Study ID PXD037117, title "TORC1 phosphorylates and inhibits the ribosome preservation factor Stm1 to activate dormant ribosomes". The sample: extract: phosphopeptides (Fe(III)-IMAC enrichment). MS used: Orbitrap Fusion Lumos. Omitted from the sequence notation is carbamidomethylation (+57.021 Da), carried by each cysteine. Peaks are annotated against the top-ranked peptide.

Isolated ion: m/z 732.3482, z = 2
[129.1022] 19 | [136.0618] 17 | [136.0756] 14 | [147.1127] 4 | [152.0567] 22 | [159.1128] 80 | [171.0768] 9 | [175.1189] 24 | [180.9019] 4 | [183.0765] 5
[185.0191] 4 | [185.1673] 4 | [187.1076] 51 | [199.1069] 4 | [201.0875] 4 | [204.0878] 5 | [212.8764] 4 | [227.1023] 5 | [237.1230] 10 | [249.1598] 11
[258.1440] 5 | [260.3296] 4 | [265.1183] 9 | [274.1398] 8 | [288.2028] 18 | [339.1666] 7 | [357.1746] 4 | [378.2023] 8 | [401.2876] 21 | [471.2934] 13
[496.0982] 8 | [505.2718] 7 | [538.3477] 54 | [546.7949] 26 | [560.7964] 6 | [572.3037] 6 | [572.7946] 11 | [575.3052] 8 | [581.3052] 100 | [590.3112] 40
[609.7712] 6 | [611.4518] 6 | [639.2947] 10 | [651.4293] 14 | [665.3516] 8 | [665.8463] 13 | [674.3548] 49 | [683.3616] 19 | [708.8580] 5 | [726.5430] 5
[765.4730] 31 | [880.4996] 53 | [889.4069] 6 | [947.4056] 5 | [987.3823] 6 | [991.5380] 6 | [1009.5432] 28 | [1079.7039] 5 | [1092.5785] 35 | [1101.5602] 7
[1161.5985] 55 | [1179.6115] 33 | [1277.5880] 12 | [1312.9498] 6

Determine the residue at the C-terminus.
Arginine [R].

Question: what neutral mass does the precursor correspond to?
1462.682 Da, the result of (m/z minus 1.00728) times 2.

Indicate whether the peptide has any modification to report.
The answer is yes: phosphorylation on T4.

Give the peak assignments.
175.1189 = y(1) +R, 288.2028 = y(2) +L, 401.2876 = y(3) +L, 538.3477 = y(4) +H, 651.4293 = y(5) +I, 765.4730 = y(6) +N, 880.4996 = y(7) +D, 1009.5432 = y(8) +E, 505.2718 = y(8)^2, 1277.5880 = y(10) +ST[+79.9663], 639.2947 = y(10)^2, 187.1076 = b(2) +SV, 274.1398 = b(3) +S, 991.5380 = y(8)-H2O, 1092.5785 = y(9)-H3PO4, 546.7949 = y(9)-H3PO4^2, 1179.6115 = y(10)-H3PO4, 590.3112 = y(10)-H3PO4^2, 357.1746 = b(4)-H3PO4, 159.1128 = a(2), 683.3616 = prec-H3PO4^2

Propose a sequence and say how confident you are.
SVST[+79.9663]EDNIHLLR
Reliability: high, 99%

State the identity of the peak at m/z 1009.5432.
m/z 1009.5432 corresponds to y(8), i.e. the last 8 residues (EDNIHLLR), charge 1+.

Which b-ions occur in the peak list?
b2 and b3.

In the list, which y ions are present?
y1, y2, y3, y4, y5, y6, y7, y8 and y10.

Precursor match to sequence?
Theoretical m/z 732.3481; mass error +0.1 ppm.